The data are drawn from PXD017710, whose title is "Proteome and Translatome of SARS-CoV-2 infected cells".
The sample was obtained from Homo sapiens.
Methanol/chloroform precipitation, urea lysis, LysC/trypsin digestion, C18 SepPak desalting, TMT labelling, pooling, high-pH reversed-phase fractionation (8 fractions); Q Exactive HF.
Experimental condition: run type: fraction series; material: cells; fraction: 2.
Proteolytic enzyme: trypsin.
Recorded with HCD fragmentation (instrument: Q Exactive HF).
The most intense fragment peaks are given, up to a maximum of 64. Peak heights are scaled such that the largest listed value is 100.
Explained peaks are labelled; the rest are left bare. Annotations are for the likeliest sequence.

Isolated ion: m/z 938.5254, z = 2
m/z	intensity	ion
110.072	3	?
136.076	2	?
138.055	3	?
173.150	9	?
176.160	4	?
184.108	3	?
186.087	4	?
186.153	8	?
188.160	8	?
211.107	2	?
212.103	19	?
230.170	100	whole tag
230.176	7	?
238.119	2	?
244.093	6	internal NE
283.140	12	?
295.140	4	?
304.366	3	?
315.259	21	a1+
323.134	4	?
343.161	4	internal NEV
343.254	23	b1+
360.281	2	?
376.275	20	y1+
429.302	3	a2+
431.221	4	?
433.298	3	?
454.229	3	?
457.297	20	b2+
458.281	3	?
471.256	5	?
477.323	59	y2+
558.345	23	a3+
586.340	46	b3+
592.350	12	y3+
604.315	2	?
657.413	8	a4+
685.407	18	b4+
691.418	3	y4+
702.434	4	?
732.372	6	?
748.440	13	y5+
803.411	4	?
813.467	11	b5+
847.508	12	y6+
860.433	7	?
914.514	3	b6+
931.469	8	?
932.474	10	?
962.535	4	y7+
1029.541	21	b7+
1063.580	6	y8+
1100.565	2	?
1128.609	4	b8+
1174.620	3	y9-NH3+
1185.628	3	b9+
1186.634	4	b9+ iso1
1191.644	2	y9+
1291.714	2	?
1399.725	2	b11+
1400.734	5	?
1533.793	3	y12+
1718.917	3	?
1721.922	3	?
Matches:
1) [+229.1629]-INEVQTDVGVDTK[+229.1629] (99%)
PTMs: a TMT 6/10/11-plex tag on the N-terminus and a TMT 6/10/11-plex tag on K13; Error: +0.4 ppm; Bonds covered: 12 of 12; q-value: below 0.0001; Source protein: Twinfilin-1 (TWF1, Q12792); Species: Homo sapiens